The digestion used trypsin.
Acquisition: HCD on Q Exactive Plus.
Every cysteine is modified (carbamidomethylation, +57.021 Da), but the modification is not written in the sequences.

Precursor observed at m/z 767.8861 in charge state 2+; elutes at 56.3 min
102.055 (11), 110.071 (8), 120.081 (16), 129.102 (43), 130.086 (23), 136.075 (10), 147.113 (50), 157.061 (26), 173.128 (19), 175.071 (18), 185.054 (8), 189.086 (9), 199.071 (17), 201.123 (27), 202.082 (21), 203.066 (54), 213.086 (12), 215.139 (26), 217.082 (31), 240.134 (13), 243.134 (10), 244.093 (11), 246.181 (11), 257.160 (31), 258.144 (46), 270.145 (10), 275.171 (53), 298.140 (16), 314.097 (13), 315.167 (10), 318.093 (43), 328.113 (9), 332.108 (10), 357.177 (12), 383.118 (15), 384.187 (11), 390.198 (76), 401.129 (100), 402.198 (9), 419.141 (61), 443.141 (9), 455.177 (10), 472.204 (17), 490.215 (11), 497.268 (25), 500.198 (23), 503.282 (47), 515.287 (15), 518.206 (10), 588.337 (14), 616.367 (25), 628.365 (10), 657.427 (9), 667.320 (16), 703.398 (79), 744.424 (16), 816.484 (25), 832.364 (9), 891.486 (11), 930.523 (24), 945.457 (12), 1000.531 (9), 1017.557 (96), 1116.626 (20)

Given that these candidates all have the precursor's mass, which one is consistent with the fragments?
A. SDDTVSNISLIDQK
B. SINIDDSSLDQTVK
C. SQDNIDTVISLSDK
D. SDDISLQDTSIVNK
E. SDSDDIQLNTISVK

Pick A, SDDTVSNISLIDQK. Matched b and y fragment ions: 15 for A, 7 for B, 1 for C, 5 for D and 3 for E.

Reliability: 99%
Peak identities: y1-H2O 129.10; y1-NH3 130.09; y1 147.11; int TV-CO 173.13; a2 175.07; b2-H2O 185.05; int DT-CO 189.09; int DT-H2O 199.07; int TV 201.12; int SN 202.08; b2 203.07; int DT 217.08; int DQ 244.09; y2-H2O 257.16; y2-NH3 258.14; y2 275.17; int DDT-H2O 314.10; int SNI 315.17; b3 318.09; int DDT 332.11; int IDQ 357.18; y3 390.20; b4-H2O 401.13; int TVSN 402.20; b4 419.14; a5 490.22; b5-H2O 500.20; y4 503.28; b5 518.21; y5 616.37; y6 703.40; y7 816.48; b8 832.36; y8 930.52; y9-NH3 1000.53; y9 1017.56; y10 1116.63